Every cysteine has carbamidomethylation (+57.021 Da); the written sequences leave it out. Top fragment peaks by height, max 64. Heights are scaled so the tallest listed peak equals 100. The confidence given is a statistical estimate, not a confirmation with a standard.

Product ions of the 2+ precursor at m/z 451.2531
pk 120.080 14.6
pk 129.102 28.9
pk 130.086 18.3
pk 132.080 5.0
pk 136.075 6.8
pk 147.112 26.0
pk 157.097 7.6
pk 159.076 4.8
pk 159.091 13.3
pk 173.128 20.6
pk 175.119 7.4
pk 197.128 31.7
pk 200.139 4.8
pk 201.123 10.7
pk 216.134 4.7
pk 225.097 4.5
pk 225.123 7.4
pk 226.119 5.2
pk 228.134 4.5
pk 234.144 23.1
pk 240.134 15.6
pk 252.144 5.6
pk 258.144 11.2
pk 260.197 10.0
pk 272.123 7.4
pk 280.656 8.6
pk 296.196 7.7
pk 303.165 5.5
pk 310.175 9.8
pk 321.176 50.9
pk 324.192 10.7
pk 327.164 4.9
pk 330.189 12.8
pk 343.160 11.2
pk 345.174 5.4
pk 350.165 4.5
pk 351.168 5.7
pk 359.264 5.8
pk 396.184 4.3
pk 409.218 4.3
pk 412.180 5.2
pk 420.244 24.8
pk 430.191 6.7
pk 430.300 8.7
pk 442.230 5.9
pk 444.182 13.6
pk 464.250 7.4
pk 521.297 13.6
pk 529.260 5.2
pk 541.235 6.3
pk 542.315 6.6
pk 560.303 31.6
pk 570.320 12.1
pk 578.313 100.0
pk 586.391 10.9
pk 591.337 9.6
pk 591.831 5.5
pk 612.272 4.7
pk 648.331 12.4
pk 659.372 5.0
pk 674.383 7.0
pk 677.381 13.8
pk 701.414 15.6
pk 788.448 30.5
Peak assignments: 147.112 is y1 +K; 234.144 is y2 +S; 321.176 is y3 +S; 420.244 is y4 +V; 521.297 is y5 +T; 578.313 is y6 +G; 677.381 is y7 +V; 225.123 is b2 +(-17.03)-QL; 324.192 is b3 +V; 129.102 is y1-H2O; 130.086 is y1-NH3; 216.134 is y2-H2O; 303.165 is y3-H2O; 252.144 is y5-H2O^2; 560.303 is y6-H2O; 280.656 is y6-H2O^2; 659.372 is y7-H2O; 330.189 is y7-H2O^2; 464.250 is b5-H2O; 197.128 is a2; 296.196 is a3; 157.097 is VG internal; 159.076 is GT internal; 240.134 is VGT-H2O internal; 258.144 is VGT internal; 345.174 is GTVS internal
Candidates, best first:
#1 (-17.03)-QLVGTVSSK, 99%
Molecular formula: C39H68N10O14; Precursor mass error: +0.0 ppm; Share of listed intensity explained: 59%; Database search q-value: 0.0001; Organism: Homo sapiens; Stretches of unproven order: Q1-L2
Likely interfering peptide: LSDGVAVLK (2+, m/z 451.27): 201.123 is b2; 260.197 is y2; 359.264 is y3; 430.300 is y4; 586.391 is y6; 701.414 is y7; 788.448 is y8

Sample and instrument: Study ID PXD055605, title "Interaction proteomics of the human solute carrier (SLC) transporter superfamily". Sample origin: Homo sapiens. The sample: strain: HEK 293 Jump In T-REx; material: cells; genotype: overexpression of strep-HA-tagged SLC15A3; treatment: doxycycline induction; dose: 1 µg/mL doxycycline; time: 24 h induction; medium: high-glucose DMEM with 10% FBS; extract: StrepTactin affinity purification. Digestion enzyme: trypsin. Acquisition: HCD on Q Exactive.